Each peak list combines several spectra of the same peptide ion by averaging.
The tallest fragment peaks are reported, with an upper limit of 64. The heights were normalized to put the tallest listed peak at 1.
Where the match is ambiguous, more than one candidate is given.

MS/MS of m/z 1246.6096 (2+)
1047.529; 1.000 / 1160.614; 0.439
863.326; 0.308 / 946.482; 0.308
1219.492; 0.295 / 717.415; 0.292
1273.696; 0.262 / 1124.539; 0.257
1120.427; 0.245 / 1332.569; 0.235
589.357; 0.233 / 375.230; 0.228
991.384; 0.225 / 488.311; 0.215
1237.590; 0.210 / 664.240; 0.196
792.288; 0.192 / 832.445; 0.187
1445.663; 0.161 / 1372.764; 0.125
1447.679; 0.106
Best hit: MIC[Carbamidomethyl]SGDQAQEVIITNDGATILSR
Est. probability: 0.99
Alternative assignments: -
Modified residues: carbamidomethylation on C3; Elemental formula: C102H174N30O38S2; Share of listed intensity explained: 98%; Backbone bonds with an ion: 15 of 22; Stretches of unproven order: M1-I2, C3-D6, G17-A18, L21-R23
Ion assignments:
y3: 375.230
y4: 488.311
y5: 589.357
y7: 717.415
y8: 832.445
y9: 946.482
y10: 1047.529
y11: 1160.614
y12: 1273.696
y13: 1372.764
y21++: 1124.539
b6: 664.240
b7: 792.288
b8: 863.326
b9: 991.384
b10: 1120.427
b11: 1219.492
b12: 1332.569
b13: 1445.663
p-H2O++: 1237.590

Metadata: The sample originates from Zea mays. The method of fragmentation was CID.